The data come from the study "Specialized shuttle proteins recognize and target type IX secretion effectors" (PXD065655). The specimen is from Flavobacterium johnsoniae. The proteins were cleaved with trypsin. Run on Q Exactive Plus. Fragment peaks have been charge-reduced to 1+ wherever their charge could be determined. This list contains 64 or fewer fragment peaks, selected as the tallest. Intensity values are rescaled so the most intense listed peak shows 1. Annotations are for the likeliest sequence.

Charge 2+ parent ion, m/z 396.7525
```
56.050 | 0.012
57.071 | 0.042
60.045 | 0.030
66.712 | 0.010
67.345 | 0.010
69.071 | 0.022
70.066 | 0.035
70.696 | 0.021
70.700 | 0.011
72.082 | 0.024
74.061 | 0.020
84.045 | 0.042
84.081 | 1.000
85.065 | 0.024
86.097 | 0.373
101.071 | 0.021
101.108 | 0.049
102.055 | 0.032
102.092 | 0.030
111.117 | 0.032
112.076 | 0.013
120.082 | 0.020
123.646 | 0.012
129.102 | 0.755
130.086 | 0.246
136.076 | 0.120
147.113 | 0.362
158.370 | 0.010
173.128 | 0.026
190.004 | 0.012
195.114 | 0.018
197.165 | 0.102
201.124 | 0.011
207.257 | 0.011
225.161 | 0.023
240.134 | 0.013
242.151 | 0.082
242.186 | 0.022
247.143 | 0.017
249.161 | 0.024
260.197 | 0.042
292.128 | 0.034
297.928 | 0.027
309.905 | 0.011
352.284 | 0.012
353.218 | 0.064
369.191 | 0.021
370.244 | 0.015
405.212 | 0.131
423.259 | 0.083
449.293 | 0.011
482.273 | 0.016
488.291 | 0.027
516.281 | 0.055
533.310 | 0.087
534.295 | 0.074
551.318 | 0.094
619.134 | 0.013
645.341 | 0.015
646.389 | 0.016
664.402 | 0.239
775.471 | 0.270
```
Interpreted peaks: y1 +K = 147.113; y2 +L = 260.197; y3 +Y = 423.259; y6 +AGI = 664.402; b4 = 370.244; b5 +Y = 533.310; b6 +L = 646.389; y1-18 = 129.102; y1-17 = 130.086; y2-18 = 242.186; b3-17 = 240.134; b4-17 = 353.218; b5-17 = 516.281; a1 = 101.108; internal AGI = 242.151; internal AGIY = 405.212; Imm-K-17 = 84.081; Imm-L/I = 86.097; Imm-Y = 136.076
First choice: KAGIYLK
Match probability: 90%
Modifications: none; Elemental formula: C38H65N9O9; Calculated monoisotopic mass: 791.4905 Da; Share of listed intensity explained: 74%; Bonds covered: 4 of 6; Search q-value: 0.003